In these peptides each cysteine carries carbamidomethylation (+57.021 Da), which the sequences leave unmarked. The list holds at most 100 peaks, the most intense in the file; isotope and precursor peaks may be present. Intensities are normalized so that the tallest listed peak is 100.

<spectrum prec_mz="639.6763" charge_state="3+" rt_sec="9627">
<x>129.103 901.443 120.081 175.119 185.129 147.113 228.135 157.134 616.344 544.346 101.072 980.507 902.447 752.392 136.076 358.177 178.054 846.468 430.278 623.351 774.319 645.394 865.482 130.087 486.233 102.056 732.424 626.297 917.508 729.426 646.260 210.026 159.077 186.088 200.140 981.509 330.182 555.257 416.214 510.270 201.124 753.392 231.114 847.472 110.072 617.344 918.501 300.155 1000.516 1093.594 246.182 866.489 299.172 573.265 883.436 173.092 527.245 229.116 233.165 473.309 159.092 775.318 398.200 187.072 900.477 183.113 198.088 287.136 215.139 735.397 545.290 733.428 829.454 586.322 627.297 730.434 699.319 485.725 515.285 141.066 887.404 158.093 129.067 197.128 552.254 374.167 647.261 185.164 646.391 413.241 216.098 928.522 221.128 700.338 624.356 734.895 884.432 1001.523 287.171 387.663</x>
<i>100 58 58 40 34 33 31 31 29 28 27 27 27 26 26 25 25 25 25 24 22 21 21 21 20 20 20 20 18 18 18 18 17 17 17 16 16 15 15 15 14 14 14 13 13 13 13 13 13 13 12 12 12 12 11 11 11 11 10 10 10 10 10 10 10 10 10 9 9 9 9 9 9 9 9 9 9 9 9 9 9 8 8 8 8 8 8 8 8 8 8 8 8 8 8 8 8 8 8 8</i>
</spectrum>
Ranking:
1) (-17.03)-QFVQSAKEVANSTANLVK | 99%
Mods: cyclisation to pyroglutamate on the N-terminus
Share of listed intensity explained: 45%
Protein: Talin-1 (TLN1, Q9Y490)
Protein positions: 1524-1541
Protein's organism: Homo sapiens
Peak assignments: 147.113 is y1+; 246.182 is y2+; 473.309 is y4+; 544.346 is y5+; 645.394 is y6+; 732.424 is y7+; 846.468 is y8+; 917.508 is y9+; 358.177 is b3+; 486.233 is b4+; 573.265 is b5+; 901.443 is b8+; 1000.516 is b9+; 129.103 is y1-H2O+; 130.087 is y1-NH3+; 900.477 is y9-NH3+; 555.257 is b5-H2O+; 626.297 is b6-H2O+; 883.436 is b8-H2O+; 231.114 is a2+; 330.182 is a3+; 287.136 is int QSA; 287.171 is int SAK; 299.172 is int ANL; 300.155 is int EVA; 374.167 is int ANST; 416.214 is int SAKE; 101.072 is imm Q; 102.056 is imm E; 120.081 is imm F; 627.297 is b6-H2O+ 13C; 646.391 is y6+ 13C; 733.428 is y7+ 13C; 847.472 is y8+ 13C; 884.432 is b8-H2O+ 13C; 902.447 is b8+ 13C; 1001.523 is b9+ 13C

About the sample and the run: The sample is from Homo sapiens. Sample details: material: peripheral blood mononuclear cells; treatment: inflammatory stimulation; extract: cytoplasmic protein fraction; method: Q Exactive, shotgun LC-MS/MS. Protease: trypsin. Fragmentation = HCD.